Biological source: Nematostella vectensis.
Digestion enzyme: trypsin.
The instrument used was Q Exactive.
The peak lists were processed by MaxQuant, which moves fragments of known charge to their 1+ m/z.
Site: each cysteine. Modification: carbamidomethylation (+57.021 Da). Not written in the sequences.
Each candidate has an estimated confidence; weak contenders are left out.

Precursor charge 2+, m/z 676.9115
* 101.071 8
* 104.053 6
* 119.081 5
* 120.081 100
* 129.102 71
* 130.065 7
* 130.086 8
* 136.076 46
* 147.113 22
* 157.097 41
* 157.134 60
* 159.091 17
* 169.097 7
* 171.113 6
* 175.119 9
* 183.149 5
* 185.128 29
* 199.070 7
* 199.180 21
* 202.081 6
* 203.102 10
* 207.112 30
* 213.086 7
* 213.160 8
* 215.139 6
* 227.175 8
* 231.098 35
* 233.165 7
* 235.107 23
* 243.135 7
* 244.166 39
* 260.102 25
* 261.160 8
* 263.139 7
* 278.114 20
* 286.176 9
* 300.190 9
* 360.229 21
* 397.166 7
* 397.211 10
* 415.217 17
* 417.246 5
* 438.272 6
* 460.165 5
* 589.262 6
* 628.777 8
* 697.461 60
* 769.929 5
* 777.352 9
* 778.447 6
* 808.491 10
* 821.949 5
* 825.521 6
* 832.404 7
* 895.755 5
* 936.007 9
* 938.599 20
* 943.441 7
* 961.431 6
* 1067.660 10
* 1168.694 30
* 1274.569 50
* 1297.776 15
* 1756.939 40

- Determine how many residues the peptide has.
  It contains 12 residues.

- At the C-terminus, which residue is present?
  Lysine (K).

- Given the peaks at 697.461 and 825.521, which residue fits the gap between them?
  Delta = 128.060; match: glutamine (Q) (residue mass 128.059).

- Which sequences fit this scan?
  AITEIQPLNLLK - 0.99

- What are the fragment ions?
  129.102 (y1-H2O), 697.461 (y6), 157.134 (a2), 1168.694 (y10), 185.128 (b2), 147.113 (y1), 938.599 (y8), 415.217 (b4), 808.491 (y7-NH3), 397.211 (b4-H2O), 286.176 (b3), 101.071 (immonium Q), 130.086 (y1-NH3), 825.521 (y7), 438.272 (internal PLNL)

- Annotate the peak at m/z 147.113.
  The ion observed at m/z 147.113 is y1. It represents the last residue (K), charge 1+.

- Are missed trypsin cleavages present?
  No.